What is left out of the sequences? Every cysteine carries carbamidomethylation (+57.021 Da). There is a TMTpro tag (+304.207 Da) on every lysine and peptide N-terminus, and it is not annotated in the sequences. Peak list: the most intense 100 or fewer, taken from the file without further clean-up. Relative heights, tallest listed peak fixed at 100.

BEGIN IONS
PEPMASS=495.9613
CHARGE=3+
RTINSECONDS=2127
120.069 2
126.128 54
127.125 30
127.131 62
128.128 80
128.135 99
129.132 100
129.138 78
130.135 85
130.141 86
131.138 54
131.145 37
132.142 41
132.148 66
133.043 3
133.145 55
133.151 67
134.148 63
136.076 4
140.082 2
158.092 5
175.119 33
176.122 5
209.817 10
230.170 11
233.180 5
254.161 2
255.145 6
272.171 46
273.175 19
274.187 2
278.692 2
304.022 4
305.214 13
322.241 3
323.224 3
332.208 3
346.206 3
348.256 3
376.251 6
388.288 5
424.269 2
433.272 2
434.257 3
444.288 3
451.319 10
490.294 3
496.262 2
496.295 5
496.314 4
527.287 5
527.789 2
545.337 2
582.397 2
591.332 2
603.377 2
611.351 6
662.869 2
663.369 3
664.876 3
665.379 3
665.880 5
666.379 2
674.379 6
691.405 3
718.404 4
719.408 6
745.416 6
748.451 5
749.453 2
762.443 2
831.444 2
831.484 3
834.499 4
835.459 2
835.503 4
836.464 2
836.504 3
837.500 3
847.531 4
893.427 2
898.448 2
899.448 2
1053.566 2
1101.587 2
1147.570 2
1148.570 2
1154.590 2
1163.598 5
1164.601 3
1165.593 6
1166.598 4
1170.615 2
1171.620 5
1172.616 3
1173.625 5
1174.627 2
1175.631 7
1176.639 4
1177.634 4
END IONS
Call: RTEALCK [strong, 90%]
Elemental formula: C51[13C]14H114N14[15N]4O18S | Explained intensity: 76% | Protein match: Carnitine O-palmitoyltransferase 2, mitochondrial (Cpt2, P18886) | Order not shown by the fragments: R1-E3
Peak labels:
- 451.319: y1
- 611.351: y2
- 691.405: b3
- 346.206: b3^2
- 762.443: b4
- 545.337: b2-NH3
- 674.379: b3-NH3
- 745.416: b4-NH3
- 133.043: C(cam) immonium
- 305.214: tag ion
- 126.128: reporter
- 127.125: reporter
- 127.131: reporter
- 128.128: reporter
- 128.135: reporter
- 129.132: reporter
- 129.138: reporter
- 130.135: reporter
- 130.141: reporter
- 131.138: reporter
- 131.145: reporter
- 132.142: reporter
- 132.148: reporter
- 133.145: reporter
- 133.151: reporter
- 134.148: reporter

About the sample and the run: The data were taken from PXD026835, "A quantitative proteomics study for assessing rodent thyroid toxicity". The sample was prepared from Rattus norvegicus. Sample details: strain: Wistar (RjHan:WI), male; material: liver; fraction: 2. Digested with trypsin. The spectra come from Q Exactive HF, and fragmentation was by HCD.